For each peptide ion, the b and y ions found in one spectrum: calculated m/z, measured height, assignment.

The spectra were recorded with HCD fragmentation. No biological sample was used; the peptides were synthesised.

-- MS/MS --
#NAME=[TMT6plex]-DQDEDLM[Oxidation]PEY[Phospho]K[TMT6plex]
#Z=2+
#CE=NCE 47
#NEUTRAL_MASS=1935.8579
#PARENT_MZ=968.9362
MZ         height     ion
345.197    64         b1
376.276    27         y1
473.256    14         b2
588.283    61         b3
619.305    14         y2
717.325    18         b4
832.352    100        b5
845.401    18         y4
945.436    9          b6

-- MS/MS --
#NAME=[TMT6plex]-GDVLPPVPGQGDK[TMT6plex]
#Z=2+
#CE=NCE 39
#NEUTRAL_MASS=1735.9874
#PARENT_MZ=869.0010
MZ         height     ion
287.192    4          b1
376.276    45         y1
402.219    100        b2
415.732    7          y6²⁺
491.303    3          y2
501.287    77         b3
548.324    12         y3
562.319    17         y9²⁺
614.371    70         b4
676.383    5          y4
711.424    10         b5
733.404    6          y5
808.477    1          b6
830.457    88         y6
907.545    6          b7
929.525    5          y7
1026.578   11         y8
1123.631   30         y9
1236.715   2          y10

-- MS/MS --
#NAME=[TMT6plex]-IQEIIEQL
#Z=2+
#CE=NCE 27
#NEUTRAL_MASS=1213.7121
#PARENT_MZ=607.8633
MZ         height     ion
132.102    6          y1
260.160    29         y2
389.203    8          y3
600.355    28         b3
713.440    100        b4
826.524    98         b5
955.566    68         b6
1083.625   10         b7

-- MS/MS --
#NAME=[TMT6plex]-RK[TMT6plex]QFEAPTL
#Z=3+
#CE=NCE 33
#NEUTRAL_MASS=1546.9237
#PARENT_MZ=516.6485
MZ         height     ion
132.102    30         y1
233.150    7          y2
330.202    21         y3
372.268    2          b2²⁺
401.239    4          y4
436.298    3          b3²⁺
509.832    3          b4²⁺
574.353    61         b5²⁺
609.872    100        b6²⁺
658.398    8          b7²⁺
708.922    63         b8²⁺

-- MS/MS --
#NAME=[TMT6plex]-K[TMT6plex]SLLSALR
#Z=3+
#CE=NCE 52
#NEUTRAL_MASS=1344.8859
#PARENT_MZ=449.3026
MZ         height     ion
175.119    100        y1
288.203    9          y2
294.218    10         b1²⁺
337.734    53         b2²⁺
359.240    8          y3
394.276    62         b3²⁺
446.272    12         y4
450.818    22         b4²⁺
494.334    5          b5²⁺
559.356    9          y5
587.428    5          b1
672.440    4          y6
674.460    4          b2
759.472    4          y7
787.544    3          b3

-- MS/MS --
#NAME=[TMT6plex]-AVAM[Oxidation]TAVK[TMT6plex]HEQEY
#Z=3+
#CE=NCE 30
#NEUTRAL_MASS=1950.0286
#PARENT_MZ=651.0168
MZ         height     ion
182.081    14         y1
301.207    7          b1
311.124    5          y2
400.276    9          b2
439.182    12         y3
471.313    16         b3
531.775    10         y6²⁺
568.225    5          y4
616.827    11         y8²⁺
618.348    14         b4
623.883    100        b8²⁺
667.351    5          y9²⁺
692.413    35         b9²⁺
705.284    39         y5
719.396    9          b5
756.934    26         b10²⁺
790.433    15         b6
820.963    3          b11²⁺
885.485    3          b12²⁺
889.501    6          b7
1062.542   18         y6
1161.610   7          y7

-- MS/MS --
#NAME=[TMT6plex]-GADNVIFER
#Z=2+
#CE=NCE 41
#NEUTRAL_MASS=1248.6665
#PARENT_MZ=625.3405
MZ         height     ion
175.119    89         y1
287.192    9          b1
304.162    8          y2
358.229    10         b2
451.230    11         y3
473.256    47         b3
564.314    8          y4
587.299    100        b4
663.382    6          y5
686.367    73         b5
777.425    36         y6
799.451    21         b6
892.452    4          y7
946.520    4          b7
963.489    3          y8

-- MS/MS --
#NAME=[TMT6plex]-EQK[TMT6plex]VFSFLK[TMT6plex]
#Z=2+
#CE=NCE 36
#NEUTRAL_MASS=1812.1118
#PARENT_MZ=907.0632
MZ         height     ion
359.213    28         b1
376.276    100        y1
472.302    6          b4²⁺
487.271    18         b2
489.360    33         y2
545.837    9          b5²⁺
589.353    13         b6²⁺
636.428    23         y3
662.887    18         b7²⁺
663.931    12         y7²⁺
719.429    23         b8²⁺
723.460    42         y4
727.960    47         y8²⁺
844.529    61         b3
870.529    60         y5
943.598    50         b4
969.597    35         y6
1090.666   41         b5
1177.698   29         b6
1324.767   34         b7
1326.855   12         y7
1437.851   34         b8
1454.914   14         y8

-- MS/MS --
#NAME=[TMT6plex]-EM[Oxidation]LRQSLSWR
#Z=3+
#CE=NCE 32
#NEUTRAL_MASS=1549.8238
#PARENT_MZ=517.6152
MZ         height     ion
175.119    100        y1
359.213    28         b1
361.198    18         y2
388.220    30         b4²⁺
448.230    57         y3
452.250    16         b5²⁺
466.757    9          y7²⁺
495.766    13         b6²⁺
506.248    34         b2
523.299    23         y8²⁺
552.308    29         b7²⁺
561.314    36         y4
595.824    86         b8²⁺
596.816    19         y9²⁺
619.332    18         b3
648.346    71         y5
688.863    36         b9²⁺
776.405    64         y6
1190.640   4          b8

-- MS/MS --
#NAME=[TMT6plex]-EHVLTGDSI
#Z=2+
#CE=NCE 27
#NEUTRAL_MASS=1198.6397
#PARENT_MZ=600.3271
MZ         height     ion
219.134    15         y2
354.716    17         b4²⁺
359.213    9          b1
405.240    26         b5²⁺
433.750    11         b6²⁺
491.264    99         b7²⁺
492.230    29         y5
496.272    24         b2
534.780    100        b8²⁺
595.340    37         b3
605.314    8          y6
708.424    50         b4
809.472    16         b5
866.493    6          b6
981.520    14         b7

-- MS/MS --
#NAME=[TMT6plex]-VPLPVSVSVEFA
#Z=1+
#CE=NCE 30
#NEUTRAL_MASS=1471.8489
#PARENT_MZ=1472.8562
MZ         height     ion
329.239    100        b1
426.291    16         b2
539.375    82         b3
735.497    30         b5
822.529    30         b6
921.597    28         b7
934.488    18         y9
1008.629   24         b8
1107.698   17         b9
1144.625   17         y11
1236.740   29         b10
1383.808   17         b11

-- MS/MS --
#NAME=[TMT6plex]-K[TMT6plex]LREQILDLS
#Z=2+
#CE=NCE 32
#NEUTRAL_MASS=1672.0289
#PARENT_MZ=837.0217
MZ         height     ion
557.361    4          b5²⁺
587.428    2          b1
613.903    6          b6²⁺
670.445    8          b7²⁺
727.958    100        b8²⁺
784.500    12         b9²⁺
1086.615   1          y9